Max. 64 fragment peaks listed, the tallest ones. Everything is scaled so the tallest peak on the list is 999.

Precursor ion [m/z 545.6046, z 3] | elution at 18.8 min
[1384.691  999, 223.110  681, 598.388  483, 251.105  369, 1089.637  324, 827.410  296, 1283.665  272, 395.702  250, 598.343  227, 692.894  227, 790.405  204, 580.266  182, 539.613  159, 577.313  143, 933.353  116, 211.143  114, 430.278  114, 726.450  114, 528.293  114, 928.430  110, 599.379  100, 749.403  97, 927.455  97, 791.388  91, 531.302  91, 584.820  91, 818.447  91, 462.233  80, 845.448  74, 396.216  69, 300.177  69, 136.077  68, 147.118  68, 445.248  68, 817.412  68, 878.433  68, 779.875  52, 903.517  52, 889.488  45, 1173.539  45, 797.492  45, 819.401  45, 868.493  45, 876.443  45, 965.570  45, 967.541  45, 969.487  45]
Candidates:
1) SYTDLKHPIIC[Carbamidomethyl]C[Carbamidomethyl]K [99%]
Modified residues: carbamidomethylation on C11 and carbamidomethylation on C12 | Formula: C71H115N19O21S2 | From protein: Tetraspanin family protein (T265_02738, A0A075A5M5) | Location: 163-175 | Neutral mass: 1633.792 Da
Fragment matches: 1384.691 = y11+; 223.110 = a2+; 251.105 = b2+; 827.410 = b7-H2O+; 1283.665 = y10+; 395.702 = y6++; 790.405 = y6+; 580.266 = b5+; 539.613 = precursor-H2O+++; 211.143 = int. PI; 528.293 = b9++; 927.455 = y7+; 584.820 = b10++; 845.448 = b7+; 136.077 = imm Y; 147.118 = y1+

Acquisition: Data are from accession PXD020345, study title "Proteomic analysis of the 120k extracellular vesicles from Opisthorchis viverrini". The analysed material came from Opisthorchis viverrini. Sample conditions: material: 120k extracellular vesicles from adult worm excretory/secretory products; medium: RPMI 1640 with 1% glucose; extract: intravesicular cargo proteins (sonication release); fraction: gel slice 3. The peptides result from digestion with trypsin. MS/MS acquired on TripleTOF 6600.